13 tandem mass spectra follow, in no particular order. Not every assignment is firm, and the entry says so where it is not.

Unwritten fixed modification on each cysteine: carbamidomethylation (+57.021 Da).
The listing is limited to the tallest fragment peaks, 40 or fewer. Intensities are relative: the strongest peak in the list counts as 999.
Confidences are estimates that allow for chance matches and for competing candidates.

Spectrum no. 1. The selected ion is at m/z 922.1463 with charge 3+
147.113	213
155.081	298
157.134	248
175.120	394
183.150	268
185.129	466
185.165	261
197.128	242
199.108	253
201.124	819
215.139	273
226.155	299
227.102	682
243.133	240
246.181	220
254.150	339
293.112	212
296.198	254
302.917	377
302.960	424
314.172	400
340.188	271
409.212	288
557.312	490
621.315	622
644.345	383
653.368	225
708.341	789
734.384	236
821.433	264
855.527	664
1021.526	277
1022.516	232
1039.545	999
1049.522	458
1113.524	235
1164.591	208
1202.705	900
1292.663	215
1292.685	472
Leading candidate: VAN(+0.98)GLLGDQGLPGVFVLYELSPM(+15.99)MVK, 80%
Ions assigned: [(147.11, "y1"), (246.18, "y2"), (254.15, "internal PGV"), (557.31, "y5-CH4SO"), (621.32, "y5"), (644.35, "y6-CH4SO"), (708.34, "y6"), (821.43, "y7"), (1021.53, "b11-H2O"), (1022.52, "b11-NH3"), (1039.55, "b11"), (1113.52, "y9"), (1292.69, "b14")]

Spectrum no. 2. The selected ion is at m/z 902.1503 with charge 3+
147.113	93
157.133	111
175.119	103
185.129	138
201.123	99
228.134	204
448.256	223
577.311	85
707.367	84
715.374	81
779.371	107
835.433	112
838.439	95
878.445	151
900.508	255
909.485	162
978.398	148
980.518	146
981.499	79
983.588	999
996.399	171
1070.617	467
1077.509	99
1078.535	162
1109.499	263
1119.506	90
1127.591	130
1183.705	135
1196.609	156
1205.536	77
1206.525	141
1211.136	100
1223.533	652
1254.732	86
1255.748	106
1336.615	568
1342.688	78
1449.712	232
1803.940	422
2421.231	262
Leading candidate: GFGGAM(+15.99)TDATALNILALSPSAQNLLLK isolated at M+1, 90%
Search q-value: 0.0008
Ions assigned: [(147.11, "y1"), (157.13, "internal AL-CO"), (185.13, "internal AL"), (201.12, "internal LS"), (228.13, "internal LN"), (978.40, "b11-H2O"), (983.59, "y9"), (996.40, "b11"), (1070.62, "y10"), (1109.50, "b12"), (1183.71, "y11"), (1205.54, "b13-H2O"), (1223.53, "b13"), (1254.73, "y12"), (1336.62, "b14"), (1449.71, "b15")]

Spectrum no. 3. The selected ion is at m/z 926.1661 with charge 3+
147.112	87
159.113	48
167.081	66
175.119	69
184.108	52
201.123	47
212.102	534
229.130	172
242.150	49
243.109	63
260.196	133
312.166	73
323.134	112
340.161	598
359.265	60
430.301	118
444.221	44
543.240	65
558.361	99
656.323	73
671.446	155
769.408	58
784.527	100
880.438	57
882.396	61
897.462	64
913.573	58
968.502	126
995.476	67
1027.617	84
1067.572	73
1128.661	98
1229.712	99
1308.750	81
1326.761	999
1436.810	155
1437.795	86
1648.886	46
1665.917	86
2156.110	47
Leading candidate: no reliable match

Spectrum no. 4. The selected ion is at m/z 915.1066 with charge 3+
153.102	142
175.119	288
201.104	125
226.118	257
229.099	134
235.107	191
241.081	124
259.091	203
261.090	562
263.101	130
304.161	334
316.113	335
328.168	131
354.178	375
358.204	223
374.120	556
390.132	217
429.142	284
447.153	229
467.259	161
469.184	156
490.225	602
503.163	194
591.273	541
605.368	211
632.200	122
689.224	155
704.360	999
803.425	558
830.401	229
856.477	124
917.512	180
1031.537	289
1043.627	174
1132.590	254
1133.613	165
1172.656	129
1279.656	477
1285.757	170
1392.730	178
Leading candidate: QMM(+15.99)EEGFQPQQLFTDLVLTGEER isolated at M+1, 35%; or QMMEEGFQP(+15.99)QQLFTDLVLTGEER isolated at M+1, 30%; or QM(+15.99)MEEGFQPQQLFTDLVLTGEER isolated at M+1, 25%
Ions assigned (first sequence): [(175.12, "y1"), (226.12, "internal QP"), (241.08, "internal EE-H2O"), (259.09, "internal EE"), (304.16, "y2"), (316.11, "internal EEG"), (354.18, "internal QPQ"), (467.26, "internal PQQL"), (490.23, "y4"), (591.27, "y5"), (704.36, "y6"), (803.43, "y7"), (1031.54, "y9"), (1132.59, "y10"), (1279.66, "y11"), (1392.73, "y12")]

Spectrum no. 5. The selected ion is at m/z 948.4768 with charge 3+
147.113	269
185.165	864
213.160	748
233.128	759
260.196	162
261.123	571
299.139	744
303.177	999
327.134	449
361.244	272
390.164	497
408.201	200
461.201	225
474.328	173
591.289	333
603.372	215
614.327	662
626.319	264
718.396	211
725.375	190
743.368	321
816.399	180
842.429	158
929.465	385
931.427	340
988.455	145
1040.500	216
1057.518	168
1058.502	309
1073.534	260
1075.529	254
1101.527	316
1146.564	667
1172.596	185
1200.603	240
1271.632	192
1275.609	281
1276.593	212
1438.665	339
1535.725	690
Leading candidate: DRATFPQN(+0.98)GLVVSSVDVQSVEPVDQR, 98%
Precursor error: -0.4 ppm
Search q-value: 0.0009
Ions assigned: [(303.18, "y2"), (591.29, "b5"), (614.33, "y5"), (743.37, "y6"), (816.40, "b7"), (842.43, "y7"), (929.47, "y8"), (931.43, "b8"), (988.46, "b9"), (1040.50, "y9-NH3"), (1057.52, "y9"), (1073.53, "a10"), (1101.53, "b10"), (1200.60, "b11"), (1271.63, "y11")]

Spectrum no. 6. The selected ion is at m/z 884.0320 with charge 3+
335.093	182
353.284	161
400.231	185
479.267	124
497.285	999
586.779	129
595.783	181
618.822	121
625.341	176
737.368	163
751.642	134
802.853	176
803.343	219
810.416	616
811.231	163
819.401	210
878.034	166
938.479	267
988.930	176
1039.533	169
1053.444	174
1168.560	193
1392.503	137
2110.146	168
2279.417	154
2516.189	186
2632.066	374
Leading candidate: EDGNEEDKENQGDETQGQQPPQR, carrying a sodium ion in place of a proton (+21.982 Da) at an undetermined site, 40%
Ions assigned: [(400.23, "y3"), (479.27, "y4-H2O"), (497.29, "y4"), (625.34, "y5"), (810.42, "y7"), (811.23, "b7"), (878.03, "precursor-H2O(3+)"), (938.48, "y8"), (988.93, "y17(2+)"), (1039.53, "y9"), (1053.44, "y18(2+)"), (1168.56, "y10")]

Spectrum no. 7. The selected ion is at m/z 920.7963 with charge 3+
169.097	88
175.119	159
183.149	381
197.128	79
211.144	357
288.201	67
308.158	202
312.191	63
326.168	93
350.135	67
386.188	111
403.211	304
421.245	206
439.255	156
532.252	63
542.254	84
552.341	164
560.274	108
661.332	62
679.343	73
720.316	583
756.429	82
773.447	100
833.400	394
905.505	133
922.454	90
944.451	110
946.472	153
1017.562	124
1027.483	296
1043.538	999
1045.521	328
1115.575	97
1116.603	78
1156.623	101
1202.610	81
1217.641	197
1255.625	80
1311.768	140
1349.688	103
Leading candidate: NN(+0.98)GQAPFTITPIFSDLPILGMEPMR, 65%; or N(+0.98)NGQAPFTITPIFSDLPILGMEPMR, 20%
Ions assigned (first sequence): [(169.10, "internal AP"), (175.12, "y1"), (183.15, "internal PI-CO"), (211.14, "internal PI"), (312.19, "internal ITP"), (350.14, "internal FSD"), (386.19, "y3-NH3"), (403.21, "y3"), (439.26, "internal DLPI"), (532.25, "y4"), (560.27, "internal PIFSD"), (720.32, "y6"), (833.40, "y7"), (944.45, "b9"), (946.47, "y8"), (1027.48, "b10-H2O"), (1043.54, "y9"), (1156.62, "y10"), (1255.63, "b12")]

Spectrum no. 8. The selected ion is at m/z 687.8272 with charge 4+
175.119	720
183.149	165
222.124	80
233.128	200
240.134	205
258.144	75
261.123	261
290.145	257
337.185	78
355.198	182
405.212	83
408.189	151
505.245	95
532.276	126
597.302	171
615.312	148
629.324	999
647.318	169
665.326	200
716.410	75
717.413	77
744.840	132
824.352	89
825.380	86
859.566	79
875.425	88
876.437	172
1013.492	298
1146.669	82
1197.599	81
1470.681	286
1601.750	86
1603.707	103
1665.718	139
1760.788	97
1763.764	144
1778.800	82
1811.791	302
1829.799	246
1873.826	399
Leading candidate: EKPYFPIPEDYTFIQNVPLEDR with a calcium ion in place of two protons (+37.947 Da); the site is not settled, 40%
Ions assigned: [(175.12, "y1"), (233.13, "internal PY-CO"), (240.13, "b2-H2O"), (258.14, "b2"), (261.12, "internal PY"), (290.15, "y2"), (337.19, "b3-H2O"), (355.20, "b3"), (408.19, "internal PYF"), (505.25, "internal PYFP"), (532.28, "y4"), (629.32, "y5"), (647.32, "b5-H2O"), (665.33, "b5"), (824.35, "b13-H2O(2+)"), (1665.72, "b13"), (1760.79, "b14-H2O"), (1778.80, "b14"), (1873.83, "y15")]

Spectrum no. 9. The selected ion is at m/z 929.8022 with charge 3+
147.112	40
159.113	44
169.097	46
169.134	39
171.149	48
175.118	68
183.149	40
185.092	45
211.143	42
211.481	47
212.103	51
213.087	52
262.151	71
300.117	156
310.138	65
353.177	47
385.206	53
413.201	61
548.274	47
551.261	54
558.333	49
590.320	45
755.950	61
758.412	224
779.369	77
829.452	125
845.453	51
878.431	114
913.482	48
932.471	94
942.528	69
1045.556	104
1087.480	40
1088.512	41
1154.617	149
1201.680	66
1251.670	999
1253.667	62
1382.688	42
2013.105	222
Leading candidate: SVLEDM(+15.99)EDSVLAVMPPDIAAEAQALR isolated at M+1, 70%; or SVLEDMEDSVLAVM(+15.99)PPDIAAEAQALR isolated at M+1, 15%
Ions assigned (first sequence): [(159.11, "a2"), (169.10, "b2-H2O"), (175.12, "y1"), (185.09, "internal PD-CO"), (213.09, "internal PD"), (310.14, "internal PPD"), (385.21, "internal IAAE"), (558.33, "y5"), (758.41, "y7"), (829.45, "y8"), (942.53, "y9"), (1154.62, "y11"), (1251.67, "y12"), (1382.69, "y13")]

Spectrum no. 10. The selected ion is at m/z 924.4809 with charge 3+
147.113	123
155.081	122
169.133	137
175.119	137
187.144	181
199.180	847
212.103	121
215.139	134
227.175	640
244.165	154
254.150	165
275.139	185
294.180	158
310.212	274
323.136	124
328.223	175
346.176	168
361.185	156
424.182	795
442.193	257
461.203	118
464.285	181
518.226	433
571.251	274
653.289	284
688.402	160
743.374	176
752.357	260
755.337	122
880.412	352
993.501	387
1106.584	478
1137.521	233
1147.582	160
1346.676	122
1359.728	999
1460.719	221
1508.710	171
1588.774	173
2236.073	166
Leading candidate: unidentified

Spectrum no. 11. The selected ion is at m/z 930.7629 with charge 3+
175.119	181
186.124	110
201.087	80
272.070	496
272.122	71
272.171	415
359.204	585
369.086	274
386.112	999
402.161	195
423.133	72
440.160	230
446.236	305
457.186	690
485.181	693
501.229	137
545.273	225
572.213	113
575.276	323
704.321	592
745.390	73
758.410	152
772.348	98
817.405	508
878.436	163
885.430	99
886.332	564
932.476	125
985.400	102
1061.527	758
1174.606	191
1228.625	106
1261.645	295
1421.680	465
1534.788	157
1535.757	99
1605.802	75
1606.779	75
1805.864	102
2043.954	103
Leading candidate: CQ(-17.03)NVSDQAVAEALCSIMLLEESSPR, 50%; or CQN(-17.03)VSDQAVAEALCSIMLLEESSPR, 25%
Ions assigned (first sequence): [(175.12, "y1"), (201.09, "internal AE"), (272.07, "b2"), (272.12, "internal AEA"), (272.17, "y2"), (359.20, "y3"), (369.09, "b3-NH3"), (386.11, "b3"), (402.16, "internal SDQA"), (446.24, "y4"), (457.19, "a4"), (485.18, "b4"), (572.21, "b5"), (575.28, "y5"), (704.32, "y6"), (817.41, "y7"), (886.33, "b8"), (985.40, "b9"), (1061.53, "y9"), (1174.61, "y10"), (1261.65, "y11"), (1421.68, "y12"), (1605.80, "y14"), (1805.86, "y16")]

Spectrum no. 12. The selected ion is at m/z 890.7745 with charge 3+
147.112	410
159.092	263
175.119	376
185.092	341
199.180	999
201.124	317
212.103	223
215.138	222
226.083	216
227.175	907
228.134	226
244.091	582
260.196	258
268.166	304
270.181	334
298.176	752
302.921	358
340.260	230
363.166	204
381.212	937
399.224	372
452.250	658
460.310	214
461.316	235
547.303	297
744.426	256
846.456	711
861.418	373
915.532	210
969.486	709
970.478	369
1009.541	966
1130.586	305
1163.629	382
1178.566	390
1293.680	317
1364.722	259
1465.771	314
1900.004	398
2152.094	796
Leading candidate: GADFQTLPIGSSAIVESLGLELVCR, carrying a calcium ion in place of two protons (+37.947 Da) at an undetermined site, 40%; or PISTPVGSVHVDSGASAITQESHTHR, 10%
Ions assigned (first sequence): [(175.12, "y1"), (226.08, "b3-H2O"), (244.09, "b3"), (268.17, "internal PIG"), (547.30, "y4"), (846.46, "y7"), (969.49, "y18(2+)"), (2152.09, "y20")]

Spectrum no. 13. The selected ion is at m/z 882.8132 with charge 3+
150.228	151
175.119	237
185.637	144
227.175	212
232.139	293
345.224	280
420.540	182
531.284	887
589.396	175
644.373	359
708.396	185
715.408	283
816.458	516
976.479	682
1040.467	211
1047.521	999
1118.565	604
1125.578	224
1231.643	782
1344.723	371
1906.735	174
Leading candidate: IIGSFLDSTSPLLAIAACTALGEIGR, 99%
Precursor error: +3.0 ppm
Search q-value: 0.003
Termini: one end was not made by the enzyme
Ions assigned: [(175.12, "y1"), (227.18, "b2"), (232.14, "y2"), (345.22, "y3"), (531.28, "y5"), (644.37, "y6"), (708.40, "y14(2+)"), (715.41, "y7"), (816.46, "y8"), (976.48, "y9"), (1047.52, "y10"), (1118.57, "b11"), (1231.64, "b12"), (1344.72, "b13")]

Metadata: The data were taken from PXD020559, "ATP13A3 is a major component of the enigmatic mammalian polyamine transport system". Sample species: Cricetulus griseus. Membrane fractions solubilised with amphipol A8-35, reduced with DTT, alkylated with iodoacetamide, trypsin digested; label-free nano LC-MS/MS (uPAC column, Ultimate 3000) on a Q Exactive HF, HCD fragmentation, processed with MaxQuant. Enzyme used for proteolysis: trypsin. Instrument of acquisition: Q Exactive HF. The peak lists were processed by MaxQuant, which moves fragments of known charge to their 1+ m/z.